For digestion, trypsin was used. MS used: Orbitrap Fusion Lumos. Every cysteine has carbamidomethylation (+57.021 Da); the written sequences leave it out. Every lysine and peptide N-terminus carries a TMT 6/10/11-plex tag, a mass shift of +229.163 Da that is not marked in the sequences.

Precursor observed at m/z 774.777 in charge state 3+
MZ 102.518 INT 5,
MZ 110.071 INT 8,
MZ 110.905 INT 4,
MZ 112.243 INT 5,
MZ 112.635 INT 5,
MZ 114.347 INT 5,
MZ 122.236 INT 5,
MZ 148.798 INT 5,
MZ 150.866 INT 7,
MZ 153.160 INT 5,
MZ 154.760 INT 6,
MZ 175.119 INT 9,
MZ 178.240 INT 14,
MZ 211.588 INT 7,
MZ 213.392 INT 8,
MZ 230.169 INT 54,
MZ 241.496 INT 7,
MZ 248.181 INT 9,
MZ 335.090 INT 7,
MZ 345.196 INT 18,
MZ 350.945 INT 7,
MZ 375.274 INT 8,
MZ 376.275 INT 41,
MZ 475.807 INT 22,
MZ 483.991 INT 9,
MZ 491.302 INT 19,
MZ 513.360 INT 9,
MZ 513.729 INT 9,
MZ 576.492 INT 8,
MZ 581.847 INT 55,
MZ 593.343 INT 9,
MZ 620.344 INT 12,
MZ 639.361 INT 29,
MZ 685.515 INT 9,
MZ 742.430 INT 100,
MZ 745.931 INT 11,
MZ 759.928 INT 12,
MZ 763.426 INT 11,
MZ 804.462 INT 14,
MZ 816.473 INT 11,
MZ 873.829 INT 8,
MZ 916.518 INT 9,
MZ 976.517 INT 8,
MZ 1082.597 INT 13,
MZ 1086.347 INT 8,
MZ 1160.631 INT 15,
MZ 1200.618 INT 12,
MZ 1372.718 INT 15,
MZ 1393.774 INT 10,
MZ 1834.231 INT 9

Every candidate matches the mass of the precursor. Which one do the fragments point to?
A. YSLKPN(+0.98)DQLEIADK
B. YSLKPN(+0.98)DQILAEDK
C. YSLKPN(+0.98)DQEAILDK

Select B (YSLKPN(+0.98)DQILAEDK). Compare the matched b and y ions: 11 for A, 13 for B and 9 for C.

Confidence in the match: very strong, 99%
Peak assignments:
ion	m/z
b6^2	581.847
whole tag	230.169
y1	376.275
b7^2	639.361
b4^2	475.807
y2	491.302
y8	1160.631
y10	1372.718
y5	804.462
y3	620.344
b9^2	759.928
b10^2	816.473
b12^2	916.518
b3	593.343